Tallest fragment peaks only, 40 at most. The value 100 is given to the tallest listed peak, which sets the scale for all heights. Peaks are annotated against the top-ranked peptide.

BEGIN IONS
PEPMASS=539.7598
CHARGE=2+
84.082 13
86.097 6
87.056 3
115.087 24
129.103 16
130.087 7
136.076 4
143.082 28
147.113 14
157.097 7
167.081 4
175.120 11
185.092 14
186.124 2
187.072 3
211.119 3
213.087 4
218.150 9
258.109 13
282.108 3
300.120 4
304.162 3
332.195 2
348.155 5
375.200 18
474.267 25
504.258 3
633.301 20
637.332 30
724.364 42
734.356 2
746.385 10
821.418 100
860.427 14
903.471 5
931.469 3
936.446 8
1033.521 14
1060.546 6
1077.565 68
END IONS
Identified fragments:
115.087,a2
136.076,immonium Y
143.082,b2
157.097,internal PS-CO
167.081,internal PS-H2O
175.120,y1
185.092,internal PS
187.072,internal AD
213.087,internal DP
258.109,b3
282.108,internal DPS-H2O
300.120,internal DPS
304.162,y2
348.155,internal PSY
375.200,y3
474.267,y4
637.332,y5
724.364,y6
821.418,y7
936.446,y8
Peptide candidates:
1. AADPSYVAER [very high]
Theoretical neutral mass: 1077.5091 Da | Mass error: -3.7 ppm | Explained intensity: 61% | Protein match: NADH:flavin oxidoreductase/NADH oxidase N-terminal domain-containing protein (BJF96_g4945, A0A2J8DC59) | Precursor neutral mass: 1077.505 Da

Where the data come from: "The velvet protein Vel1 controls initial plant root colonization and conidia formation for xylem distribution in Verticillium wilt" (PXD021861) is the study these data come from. Taxonomy: Verticillium dahliae JR2. Sample details: strain: JR2; material: mycelium; medium: potato dextrose medium; time: 72 h growth; extract: GFP-Trap affinity pull-down. Protease used: trypsin. The instrument used was Q Exactive HF. Note that fragments of known charge are reported as if singly charged.